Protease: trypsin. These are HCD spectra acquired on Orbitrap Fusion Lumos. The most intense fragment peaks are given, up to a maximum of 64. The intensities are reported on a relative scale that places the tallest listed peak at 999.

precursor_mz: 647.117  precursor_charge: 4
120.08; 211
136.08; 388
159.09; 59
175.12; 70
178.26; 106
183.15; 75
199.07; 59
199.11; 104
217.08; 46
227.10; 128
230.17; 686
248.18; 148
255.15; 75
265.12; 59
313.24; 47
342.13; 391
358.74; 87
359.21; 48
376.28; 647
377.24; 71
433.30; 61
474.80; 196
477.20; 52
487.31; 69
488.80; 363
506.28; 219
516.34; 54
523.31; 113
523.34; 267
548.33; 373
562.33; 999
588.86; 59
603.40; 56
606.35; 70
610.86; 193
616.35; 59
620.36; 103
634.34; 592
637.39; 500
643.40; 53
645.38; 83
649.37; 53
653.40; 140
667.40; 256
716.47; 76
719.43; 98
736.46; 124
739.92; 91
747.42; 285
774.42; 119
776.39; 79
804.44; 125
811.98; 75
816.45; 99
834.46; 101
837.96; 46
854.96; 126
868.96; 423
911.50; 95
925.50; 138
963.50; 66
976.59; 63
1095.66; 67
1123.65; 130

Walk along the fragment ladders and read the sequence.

The neutral mass calculated from the precursor m/z 647.117 and charge 4+ is 2584.439 Da.

y series | from C-terminus | start H2O + H+ (19.018):
y1 376.28: +357.26 = K(+229.16)
y2 523.34: +147.06 = F
y3 637.39: +114.05 = N
y4 736.46: +99.07 = V
From the end of the y ladder to the whole peptide (MH+): 1848.99 = a gap, left open

b series, N-terminal end first, starting from the mass of a proton (1.007):
b1 377.24: +376.23 = F with the terminal +229.16
b2 506.28: +129.04 = E
b3 634.34: +128.06 = Q
b4 747.42: +113.08 = L/I
b5 834.46: +87.04 = S
b6 963.50: +129.04 = E

Between the cleavages of b 963.50 and y 736.46, by the precursor mass: 886.49 = a gap, left open

These steps get as far as [TMT6plex]-FEQLSE<886.49>VNFK[TMT6plex], leaving the gaps open. Read L as L or I.

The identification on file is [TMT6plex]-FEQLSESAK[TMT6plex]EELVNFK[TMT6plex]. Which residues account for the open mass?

- SAK[TMT6plex]EEL: calculated 886.496, observed 886.49
Calculated mass 2584.436 Da; observed 2584.439 Da.

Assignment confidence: 0.99
Peaks accounted for: 120.08 = imm F | 199.07 = int(SE-H2O) | 217.08 = int(SE) | 230.17 = intact tag | 376.28 = y1 | 377.24 = b1 | 487.31 = int(K[TMT6plex]E) | 506.28 = b2 | 516.34 = int(SAK[TMT6plex]) | 523.34 = y2 | 606.35 = a3 | 616.35 = int(K[TMT6plex]EE) | 620.36 = y3-NH3 | 634.34 = b3 | 637.39 = y3 | 645.38 = int(ESAK[TMT6plex]) | 719.43 = y4-NH3 | 736.46 = y4 | 739.92 = b9 2+ | 747.42 = b4 | 804.44 = b10 2+ | 811.98 = y10 2+ | 816.45 = b5-H2O | 834.46 = b5 | 868.96 = b11 2+ | 911.50 = y12-NH3 2+ | 925.50 = b12 2+ | 963.50 = b6